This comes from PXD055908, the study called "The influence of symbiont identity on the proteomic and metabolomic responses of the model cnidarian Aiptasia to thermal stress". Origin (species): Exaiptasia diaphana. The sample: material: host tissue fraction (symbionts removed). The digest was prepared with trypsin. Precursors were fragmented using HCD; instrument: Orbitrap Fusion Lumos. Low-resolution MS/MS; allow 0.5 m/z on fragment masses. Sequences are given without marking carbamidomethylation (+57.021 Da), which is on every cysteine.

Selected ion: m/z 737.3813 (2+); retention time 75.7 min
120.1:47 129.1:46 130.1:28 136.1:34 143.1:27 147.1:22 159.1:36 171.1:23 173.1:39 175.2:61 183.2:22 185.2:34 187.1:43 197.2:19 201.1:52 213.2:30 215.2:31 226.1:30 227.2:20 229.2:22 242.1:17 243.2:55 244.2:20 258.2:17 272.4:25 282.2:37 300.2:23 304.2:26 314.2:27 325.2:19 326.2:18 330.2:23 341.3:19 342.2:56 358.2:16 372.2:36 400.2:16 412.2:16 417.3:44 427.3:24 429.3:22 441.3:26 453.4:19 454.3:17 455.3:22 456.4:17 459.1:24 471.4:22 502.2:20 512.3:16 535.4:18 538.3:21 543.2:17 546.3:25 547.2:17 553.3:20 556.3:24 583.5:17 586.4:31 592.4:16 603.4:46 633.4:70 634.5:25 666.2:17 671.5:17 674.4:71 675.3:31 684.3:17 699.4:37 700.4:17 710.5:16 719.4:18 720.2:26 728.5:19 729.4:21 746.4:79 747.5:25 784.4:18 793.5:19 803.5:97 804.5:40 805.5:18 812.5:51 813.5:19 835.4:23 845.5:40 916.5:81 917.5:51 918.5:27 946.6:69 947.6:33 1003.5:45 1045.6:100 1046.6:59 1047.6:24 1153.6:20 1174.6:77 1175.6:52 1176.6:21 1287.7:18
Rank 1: VSLEELEAWIER
Confidence in the match: high, 99%
Molecular formula: C66H104N16O22
Theoretical neutral mass: 1472.7511 Da
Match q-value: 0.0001
From protein: Reticulocalbin-3 (A0A913Y6M9)
Species: Exaiptasia diaphana
Precursor neutral mass: 1472.748 Da
Order not fixed by the main ion series: V1-S2
Identified fragments:
* 175.2 = y1
* 304.2 = y2
* 417.3 = y3
* 603.4 = y4
* 674.4 = y5
* 803.5 = y6
* 916.5 = y7
* 1045.6 = y8
* 1174.6 = y9
* 1287.7 = y10
* 187.1 = b2
* 300.2 = b3
* 429.3 = b4
* 671.5 = b6
* 400.2 = y3-NH3
* 282.2 = b3-H2O
* 728.5 = precursor-H2O++
* 675.3 = y5 M+1
* 804.5 = y6 M+1
* 917.5 = y7 M+1
* 1046.6 = y8 M+1
* 1175.6 = y9 M+1